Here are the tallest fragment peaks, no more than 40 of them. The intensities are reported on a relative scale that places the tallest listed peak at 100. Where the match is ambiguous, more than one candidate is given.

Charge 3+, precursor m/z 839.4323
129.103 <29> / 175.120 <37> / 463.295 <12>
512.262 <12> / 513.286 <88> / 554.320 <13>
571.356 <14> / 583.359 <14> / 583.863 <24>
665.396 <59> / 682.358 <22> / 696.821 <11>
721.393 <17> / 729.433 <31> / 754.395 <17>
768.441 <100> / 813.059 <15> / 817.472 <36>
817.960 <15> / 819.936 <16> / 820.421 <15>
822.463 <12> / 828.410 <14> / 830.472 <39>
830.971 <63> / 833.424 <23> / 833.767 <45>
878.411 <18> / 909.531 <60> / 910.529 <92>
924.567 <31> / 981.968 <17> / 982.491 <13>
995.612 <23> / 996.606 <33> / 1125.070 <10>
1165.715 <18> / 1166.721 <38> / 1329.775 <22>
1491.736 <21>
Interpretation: LRDSYGADQVVATDIRSDKNHR, tentative
Marked peaks:
y1: 175.12
y8++: 513.29
y4: 554.32
y14++: 819.94
parent-H2O+++: 833.42
parent-NH3+++: 833.77
b8: 878.41
b18++: 981.97
b14: 1491.74

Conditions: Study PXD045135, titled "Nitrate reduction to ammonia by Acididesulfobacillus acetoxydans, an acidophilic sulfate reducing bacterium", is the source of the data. Organism: Acididesulfobacillus acetoxydans. Conditions of this sample: strain: DSM 29876; material: cells; medium: anoxic basal medium with glycerol and yeast extract; time: mid-exponential phase; treatment: sulfate as electron acceptor (20 mM sulfate). Protein cleavage by trypsin. The peptide ions were fragmented by HCD; the mass spectrometer was Orbitrap Exploris 480.